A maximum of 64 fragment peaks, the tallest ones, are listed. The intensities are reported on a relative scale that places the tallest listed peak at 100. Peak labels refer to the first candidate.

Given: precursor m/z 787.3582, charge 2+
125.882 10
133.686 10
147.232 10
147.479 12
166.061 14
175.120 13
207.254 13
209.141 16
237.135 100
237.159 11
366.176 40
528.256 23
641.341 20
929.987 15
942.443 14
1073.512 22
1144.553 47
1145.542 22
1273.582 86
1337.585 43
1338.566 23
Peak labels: y1 +R = 175.120, y11 = 1337.585, b2 +VH = 237.135, b3 +E = 366.176, y9-CH4SO = 1073.512, y11-CH4SO = 1273.582, a2 = 209.141
Interpretation: VHEAM[Oxidation]QMQVEAER, low, 55% / VHEAMQM[Oxidation]QVEAER, very low, 35%
Measured neutral mass: 1572.702 Da

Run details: Species in the dataset: Spodoptera frugiperda and Trichoplusia ni. Protease used: trypsin. Where isotope peaks gave a fragment's charge, it was converted to its singly charged m/z.